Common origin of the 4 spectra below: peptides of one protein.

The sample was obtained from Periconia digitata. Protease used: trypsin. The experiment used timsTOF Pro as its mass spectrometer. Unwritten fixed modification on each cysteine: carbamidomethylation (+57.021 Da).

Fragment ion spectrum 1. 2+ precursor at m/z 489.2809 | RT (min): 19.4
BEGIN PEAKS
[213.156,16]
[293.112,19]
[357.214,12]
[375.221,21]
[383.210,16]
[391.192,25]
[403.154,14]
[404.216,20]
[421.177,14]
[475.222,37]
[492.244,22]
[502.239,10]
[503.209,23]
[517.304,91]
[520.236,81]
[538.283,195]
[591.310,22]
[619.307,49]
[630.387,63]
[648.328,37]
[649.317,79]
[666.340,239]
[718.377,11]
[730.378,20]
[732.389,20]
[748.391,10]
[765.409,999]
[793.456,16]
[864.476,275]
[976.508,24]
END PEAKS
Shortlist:
#1 LVVQYEVK: 99%
Annotation: 375.221 [y3], 538.283 [y4], 666.340 [y5], 765.409 [y6], 383.210 [y6++], 864.476 [y7], 213.156 [b2], 732.389 [b6], 357.214 [y3-H2O], 648.328 [y5-H2O], 649.317 [y5-NH3], 293.112 [int YE], 391.192 [int VQY], 520.236 [int VQYE]

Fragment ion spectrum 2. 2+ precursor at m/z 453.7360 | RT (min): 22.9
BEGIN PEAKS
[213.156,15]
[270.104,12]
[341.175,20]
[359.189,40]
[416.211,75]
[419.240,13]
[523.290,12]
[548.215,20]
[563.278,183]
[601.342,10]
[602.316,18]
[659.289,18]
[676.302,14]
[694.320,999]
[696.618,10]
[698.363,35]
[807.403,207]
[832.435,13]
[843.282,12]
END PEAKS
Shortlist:
#1 VIMFGPDK: 99%
Annotation: 359.189 [y3], 416.211 [y4], 563.278 [y5], 694.320 [y6], 807.403 [y7], 213.156 [b2], 341.175 [y3-H2O], 676.302 [y6-H2O], 270.104 [int GPD]

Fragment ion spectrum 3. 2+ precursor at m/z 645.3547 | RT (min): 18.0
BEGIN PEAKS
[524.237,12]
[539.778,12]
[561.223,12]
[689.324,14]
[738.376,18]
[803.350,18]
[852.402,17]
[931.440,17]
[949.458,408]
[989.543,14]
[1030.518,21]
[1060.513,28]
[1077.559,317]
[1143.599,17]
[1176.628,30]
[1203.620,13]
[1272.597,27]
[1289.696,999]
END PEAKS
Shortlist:
#1 IVKPDNSFELK: 99%
Annotation: 852.402 [y7], 949.458 [y8], 1077.559 [y9], 1176.628 [y10], 1030.518 [b9], 1143.599 [b10], 931.440 [y8-H2O], 1060.513 [y9-NH3]

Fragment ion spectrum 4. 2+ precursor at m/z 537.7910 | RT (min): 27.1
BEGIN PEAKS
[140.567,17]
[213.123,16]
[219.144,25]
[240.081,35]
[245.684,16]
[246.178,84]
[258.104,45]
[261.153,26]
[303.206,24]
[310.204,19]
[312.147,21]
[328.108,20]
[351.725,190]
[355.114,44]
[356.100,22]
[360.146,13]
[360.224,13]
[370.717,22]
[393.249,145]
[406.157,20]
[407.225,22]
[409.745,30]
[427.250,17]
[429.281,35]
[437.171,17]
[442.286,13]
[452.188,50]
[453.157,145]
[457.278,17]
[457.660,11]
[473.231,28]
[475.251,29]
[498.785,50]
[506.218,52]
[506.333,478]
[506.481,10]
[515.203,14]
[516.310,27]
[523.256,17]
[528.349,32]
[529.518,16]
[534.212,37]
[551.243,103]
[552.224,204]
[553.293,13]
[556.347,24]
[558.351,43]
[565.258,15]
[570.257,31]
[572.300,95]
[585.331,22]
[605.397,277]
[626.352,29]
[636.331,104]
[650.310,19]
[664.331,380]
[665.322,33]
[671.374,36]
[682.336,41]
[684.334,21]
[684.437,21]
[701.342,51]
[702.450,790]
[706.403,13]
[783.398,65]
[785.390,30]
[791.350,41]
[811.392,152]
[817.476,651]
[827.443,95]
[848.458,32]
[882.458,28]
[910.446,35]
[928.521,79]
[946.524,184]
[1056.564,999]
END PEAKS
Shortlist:
#1 QEDPVLFVK: 99%
Annotation: 246.178 [y2], 393.249 [y3], 506.333 [y4], 605.397 [y5], 303.206 [y5++], 702.450 [y6], 351.725 [y6++], 817.476 [y7], 946.524 [y8], 258.104 [b2], 682.336 [b6], 928.521 [y8-H2O], 356.100 [b3-NH3], 453.157 [b4-NH3], 551.243 [b5-H2O], 552.224 [b5-NH3], 664.331 [b6-H2O], 665.322 [b6-NH3], 811.392 [b7-H2O], 910.446 [b8-H2O], 360.224 [int VLF], 457.278 [int PVLF], 556.347 [int PVLFV]

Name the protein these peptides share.
Calnexin (PDIGIT_LOCUS5204, A0A9W4U9Y6).

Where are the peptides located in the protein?
LVVQYEVK (126-133), VIMFGPDK (166-173), IVKPDNSFELK (217-227), QEDPVLFVK (462-470).

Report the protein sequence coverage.
covered=36; length=568 residues; coverage=6%